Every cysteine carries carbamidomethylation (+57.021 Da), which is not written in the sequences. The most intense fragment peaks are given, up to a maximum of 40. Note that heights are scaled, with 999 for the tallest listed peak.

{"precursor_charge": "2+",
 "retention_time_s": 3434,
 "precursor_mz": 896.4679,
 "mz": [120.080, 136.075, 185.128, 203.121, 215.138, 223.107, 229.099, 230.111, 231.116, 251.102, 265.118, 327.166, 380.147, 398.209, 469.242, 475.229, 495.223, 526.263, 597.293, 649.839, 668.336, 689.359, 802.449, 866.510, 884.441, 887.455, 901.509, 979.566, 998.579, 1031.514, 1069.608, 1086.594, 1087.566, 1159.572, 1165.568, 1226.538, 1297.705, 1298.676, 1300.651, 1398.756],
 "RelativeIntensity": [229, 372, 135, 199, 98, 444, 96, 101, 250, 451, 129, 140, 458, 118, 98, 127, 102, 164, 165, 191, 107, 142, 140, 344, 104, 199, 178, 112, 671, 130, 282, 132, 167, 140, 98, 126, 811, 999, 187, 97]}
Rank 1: VMYTPMAPGNYLISVK(+8), probability 85% / something else, probability 15%
Modified residues: a heavy SILAC label on K16
Matched intensity: 34%
From protein: Filamin-B (FLNB, O75369)
Location: 2440-2455
Identified fragments: y8 901.509, y9 998.579, y10 1069.608, y12 1297.705, y13 1398.756, b2 231.116, b4 495.223, a2 203.121, p-H2O++ 887.455, Y immonium 136.075

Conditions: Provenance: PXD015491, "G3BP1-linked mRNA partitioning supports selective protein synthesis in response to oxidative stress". Sampled organism(s): Homo sapiens. The sample was digested using trypsin. The measurements used Orbitrap Fusion Lumos as the mass spectrometer and HCD for fragmentation.